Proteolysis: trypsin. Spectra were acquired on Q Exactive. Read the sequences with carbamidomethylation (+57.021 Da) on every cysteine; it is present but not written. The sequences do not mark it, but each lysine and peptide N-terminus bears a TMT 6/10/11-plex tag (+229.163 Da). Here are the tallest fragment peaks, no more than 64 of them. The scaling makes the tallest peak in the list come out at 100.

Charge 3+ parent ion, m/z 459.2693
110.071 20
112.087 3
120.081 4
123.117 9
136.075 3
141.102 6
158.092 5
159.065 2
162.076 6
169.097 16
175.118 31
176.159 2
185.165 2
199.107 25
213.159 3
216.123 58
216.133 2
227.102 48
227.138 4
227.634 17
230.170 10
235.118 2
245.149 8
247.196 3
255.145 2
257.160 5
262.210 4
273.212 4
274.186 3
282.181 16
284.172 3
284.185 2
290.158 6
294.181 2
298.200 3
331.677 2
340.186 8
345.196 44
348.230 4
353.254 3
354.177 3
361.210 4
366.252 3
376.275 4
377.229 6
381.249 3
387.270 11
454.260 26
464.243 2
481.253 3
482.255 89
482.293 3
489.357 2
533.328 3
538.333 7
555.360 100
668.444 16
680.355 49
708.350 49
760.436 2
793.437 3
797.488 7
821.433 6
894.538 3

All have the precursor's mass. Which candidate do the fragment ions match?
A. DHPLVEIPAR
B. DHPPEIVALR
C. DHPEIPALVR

Answer: C

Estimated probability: 99%
Explained peaks: 175.12: y1, 274.19: y2, 387.27: y3, 555.36: y5, 668.44: y6, 797.49: y7, 894.54: y8, 345.20: b1, 482.26: b2, 290.16: b3 2+, 708.35: b4, 821.43: b5, 158.09: y1-NH3, 257.16: y2-NH3, 538.33: y5-NH3, 464.24: b2-H2O, 454.26: a2, 680.36: a4, 793.44: a5, 141.10: internal PA-CO, 169.10: internal PA, 185.17: internal LV-CO, 199.11: internal PE-CO, 213.16: internal LV, 227.10: internal PE, 235.12: internal HP, 282.18: internal IPA, 340.19: internal PEI, 381.25: internal PALV, 110.07: imm. H, 112.09: imm. R-NH3, 230.17: intact tag